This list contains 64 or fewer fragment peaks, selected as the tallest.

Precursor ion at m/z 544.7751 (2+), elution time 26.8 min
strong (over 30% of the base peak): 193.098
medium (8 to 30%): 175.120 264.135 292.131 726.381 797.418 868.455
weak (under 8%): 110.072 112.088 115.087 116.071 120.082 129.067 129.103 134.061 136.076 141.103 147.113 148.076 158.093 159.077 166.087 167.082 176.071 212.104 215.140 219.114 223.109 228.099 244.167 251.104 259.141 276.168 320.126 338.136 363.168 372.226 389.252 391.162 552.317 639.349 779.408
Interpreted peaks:
* 175.120 = y1
* 276.168 = y2
* 389.252 = y3
* 552.317 = y4
* 639.349 = y5
* 726.381 = y6
* 797.418 = y7
* 868.455 = y8
* 292.131 = b2
* 363.168 = b3
* 158.093 = y1-17
* 259.141 = y2-17
* 372.226 = y3-17
* 779.408 = y7-18
* 193.098 = a1
* 264.135 = a2
* 159.077 = int AS
* 215.140 = int LT
* 223.109 = int SY-28
* 251.104 = int SY
* 320.126 = int SSY-18
* 338.136 = int SSY
* 112.088 = imm(R-17)
* 136.076 = imm(Y)
Ranking:
  (+57.02)-YAASSYLTR [85%]
Formula: C48H73N13O16
Matched intensity: 85%
Bonds covered: 8 of 8
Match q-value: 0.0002
Observed mass: 1087.536 Da
Residues whose order the peaks leave open: none

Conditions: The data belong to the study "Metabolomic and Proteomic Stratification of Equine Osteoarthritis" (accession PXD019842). Organism: Equus caballus. Recorded for this sample: material: synovial fluid; extract: native (no depletion). Proteins were digested with trypsin. Instrument used: Q Exactive.